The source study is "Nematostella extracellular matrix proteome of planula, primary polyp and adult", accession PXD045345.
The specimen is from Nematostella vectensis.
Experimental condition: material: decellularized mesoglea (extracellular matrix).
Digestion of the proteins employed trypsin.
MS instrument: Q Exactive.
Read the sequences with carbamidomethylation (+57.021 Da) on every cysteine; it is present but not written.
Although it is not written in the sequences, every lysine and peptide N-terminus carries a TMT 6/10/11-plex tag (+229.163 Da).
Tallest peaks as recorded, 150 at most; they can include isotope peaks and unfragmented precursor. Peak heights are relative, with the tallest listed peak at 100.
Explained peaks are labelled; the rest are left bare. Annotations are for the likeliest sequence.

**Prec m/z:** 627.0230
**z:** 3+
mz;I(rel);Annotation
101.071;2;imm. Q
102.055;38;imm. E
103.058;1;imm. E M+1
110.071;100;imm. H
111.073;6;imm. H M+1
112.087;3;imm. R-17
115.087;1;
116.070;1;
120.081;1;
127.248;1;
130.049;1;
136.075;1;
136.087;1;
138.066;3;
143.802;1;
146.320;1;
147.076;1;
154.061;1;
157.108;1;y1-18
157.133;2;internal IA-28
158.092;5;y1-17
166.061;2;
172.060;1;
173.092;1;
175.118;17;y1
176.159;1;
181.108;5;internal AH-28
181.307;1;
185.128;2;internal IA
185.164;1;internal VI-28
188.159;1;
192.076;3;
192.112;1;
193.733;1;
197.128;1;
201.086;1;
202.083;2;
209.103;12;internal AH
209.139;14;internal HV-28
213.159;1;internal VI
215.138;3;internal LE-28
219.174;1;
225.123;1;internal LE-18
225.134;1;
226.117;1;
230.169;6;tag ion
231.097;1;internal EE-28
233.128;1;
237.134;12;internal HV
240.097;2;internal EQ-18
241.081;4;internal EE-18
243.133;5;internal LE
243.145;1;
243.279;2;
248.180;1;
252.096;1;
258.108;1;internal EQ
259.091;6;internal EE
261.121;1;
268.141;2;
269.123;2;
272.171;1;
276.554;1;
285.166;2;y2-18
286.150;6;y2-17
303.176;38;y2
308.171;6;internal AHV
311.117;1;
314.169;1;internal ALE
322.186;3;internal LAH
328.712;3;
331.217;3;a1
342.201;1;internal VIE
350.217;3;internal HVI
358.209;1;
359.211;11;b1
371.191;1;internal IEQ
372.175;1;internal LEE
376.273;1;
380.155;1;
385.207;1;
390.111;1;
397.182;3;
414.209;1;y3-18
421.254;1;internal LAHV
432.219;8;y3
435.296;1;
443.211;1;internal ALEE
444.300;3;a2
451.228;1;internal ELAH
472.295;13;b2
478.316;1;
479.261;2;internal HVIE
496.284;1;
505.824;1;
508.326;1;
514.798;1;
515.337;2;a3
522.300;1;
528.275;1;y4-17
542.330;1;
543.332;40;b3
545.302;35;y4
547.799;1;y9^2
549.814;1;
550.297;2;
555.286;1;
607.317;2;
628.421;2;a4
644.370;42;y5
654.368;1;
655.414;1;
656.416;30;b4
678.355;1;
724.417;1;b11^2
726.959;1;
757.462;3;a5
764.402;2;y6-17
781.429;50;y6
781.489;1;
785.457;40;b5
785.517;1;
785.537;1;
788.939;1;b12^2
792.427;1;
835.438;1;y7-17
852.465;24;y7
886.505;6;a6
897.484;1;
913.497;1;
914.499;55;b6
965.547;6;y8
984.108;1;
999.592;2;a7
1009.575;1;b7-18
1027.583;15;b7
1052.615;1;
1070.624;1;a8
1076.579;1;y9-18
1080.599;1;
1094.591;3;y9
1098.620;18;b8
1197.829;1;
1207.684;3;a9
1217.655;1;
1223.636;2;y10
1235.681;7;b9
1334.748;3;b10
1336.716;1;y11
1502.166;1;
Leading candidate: EIALEELAHVIEQR
Match probability: 99%
Modifications: only the fixed ones
Theoretical neutral mass: 1878.0414 Da
Error: +3.1 ppm
Matched intensity: 92%
Bond coverage: 13 of 13
Protein match: PDZ domain-containing protein (NEMVEDRAFT_v1g239945, A7RQC8)
Taxon: Nematostella vectensis
Order not fixed by the main ion series: none